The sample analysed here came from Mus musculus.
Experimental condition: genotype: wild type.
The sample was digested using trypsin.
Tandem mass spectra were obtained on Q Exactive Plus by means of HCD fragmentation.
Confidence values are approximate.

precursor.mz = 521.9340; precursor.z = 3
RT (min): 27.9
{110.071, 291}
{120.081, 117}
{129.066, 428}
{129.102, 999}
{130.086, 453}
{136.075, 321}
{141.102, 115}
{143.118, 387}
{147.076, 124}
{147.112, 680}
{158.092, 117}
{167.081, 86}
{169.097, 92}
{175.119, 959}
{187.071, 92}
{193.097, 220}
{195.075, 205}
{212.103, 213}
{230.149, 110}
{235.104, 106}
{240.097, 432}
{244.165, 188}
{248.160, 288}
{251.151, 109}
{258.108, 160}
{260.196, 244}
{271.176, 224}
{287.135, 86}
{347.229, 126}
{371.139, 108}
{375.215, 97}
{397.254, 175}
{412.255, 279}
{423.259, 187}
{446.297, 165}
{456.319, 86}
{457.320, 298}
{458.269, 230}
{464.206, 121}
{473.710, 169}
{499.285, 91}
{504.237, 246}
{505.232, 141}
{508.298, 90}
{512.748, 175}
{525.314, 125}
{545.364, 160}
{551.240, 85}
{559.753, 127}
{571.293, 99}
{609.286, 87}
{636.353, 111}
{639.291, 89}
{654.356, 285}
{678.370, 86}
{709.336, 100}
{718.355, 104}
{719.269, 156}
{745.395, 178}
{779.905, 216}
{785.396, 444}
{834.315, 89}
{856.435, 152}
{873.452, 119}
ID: KGEDSSDDK(cam)VVVTK - strong, 85%
Modifications: carbamidomethylation on K9
Mass error: +0.9 ppm
Bond coverage: 8 of 13
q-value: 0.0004
From protein: Neurofilament medium polypeptide (Nefm, P08553)
Observed mass: 1562.780 Da
Fragment annotation: 129.102 = y1-H2O+ | 130.086 = y1-NH3+ | 147.112 = y1+ | 169.097 = b2-NH3+ | 230.149 = y2-H2O+ | 248.160 = y2+ | 347.229 = y3+ | 423.259 = y7++ | 446.297 = y4+ | 499.285 = int. DK(cam)VV | 545.364 = y5+ | 551.240 = b10-NH3++ | 559.753 = b10++ | 609.286 = b11++ | 709.336 = b13++ | 718.355 = y13++ | 834.315 = b8+